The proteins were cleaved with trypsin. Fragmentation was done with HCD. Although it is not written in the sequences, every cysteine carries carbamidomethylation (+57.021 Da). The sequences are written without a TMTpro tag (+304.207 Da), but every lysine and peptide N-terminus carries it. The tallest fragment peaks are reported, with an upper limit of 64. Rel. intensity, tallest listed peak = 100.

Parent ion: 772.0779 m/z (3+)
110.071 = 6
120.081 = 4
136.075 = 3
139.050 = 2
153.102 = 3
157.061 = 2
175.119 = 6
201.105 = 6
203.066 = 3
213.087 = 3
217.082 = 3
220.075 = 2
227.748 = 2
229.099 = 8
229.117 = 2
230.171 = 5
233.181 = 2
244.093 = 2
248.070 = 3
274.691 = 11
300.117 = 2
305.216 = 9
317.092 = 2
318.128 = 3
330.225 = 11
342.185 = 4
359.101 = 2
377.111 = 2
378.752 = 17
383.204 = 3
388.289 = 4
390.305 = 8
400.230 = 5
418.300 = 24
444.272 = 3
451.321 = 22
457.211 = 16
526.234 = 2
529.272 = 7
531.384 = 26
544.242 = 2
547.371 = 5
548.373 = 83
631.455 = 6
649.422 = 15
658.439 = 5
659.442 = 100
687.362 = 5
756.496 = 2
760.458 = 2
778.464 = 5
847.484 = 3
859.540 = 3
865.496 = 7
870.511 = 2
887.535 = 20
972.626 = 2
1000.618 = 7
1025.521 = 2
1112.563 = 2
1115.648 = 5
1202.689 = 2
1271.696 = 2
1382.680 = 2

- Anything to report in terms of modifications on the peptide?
  None.

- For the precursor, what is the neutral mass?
  2313.212 Da, where the mass equals 3 times (m/z − 1.00728).

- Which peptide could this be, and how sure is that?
  ILQPMLDSSCSETPK (99%)

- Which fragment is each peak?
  [(451.321, "y1"), (548.373, "y2"), (274.691, "y2²⁺"), (649.422, "y3"), (778.464, "y4"), (865.496, "y5"), (1025.521, "y6"), (1112.563, "y7"), (418.300, "b1"), (531.384, "b2"), (659.442, "b3"), (756.496, "b4"), (887.535, "b5"), (1000.618, "b6"), (1115.648, "b7"), (1202.689, "b8"), (760.458, "y4-H2O"), (847.484, "y5-H2O"), (870.511, "b5-NH3"), (1271.696, "b9-H2O"), (390.305, "a1"), (859.540, "a5"), (972.626, "a6"), (201.105, "internal PM-CO"), (203.066, "internal DS"), (217.082, "internal SE"), (220.075, "internal SC-CO"), (229.099, "internal PM"), (229.117, "internal LD"), (248.070, "internal SC"), (300.117, "internal SET-H2O"), (318.128, "internal SET"), (342.185, "internal PML"), (359.101, "internal CSE-H2O"), (377.111, "internal CSE"), (457.211, "internal PMLD"), (544.242, "internal PMLDS"), (305.216, "whole tag")]

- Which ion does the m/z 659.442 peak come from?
  The peak at m/z 659.442 is the ion b3, which here means the first 3 residues (ILQ), charge 1+.

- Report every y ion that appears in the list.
  y1, y2, y3, y4, y5, y6 and y7.

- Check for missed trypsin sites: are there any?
  None were missed.

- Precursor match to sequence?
  Compared with the calculated m/z (772.0808), the error amounts to -3.7 ppm.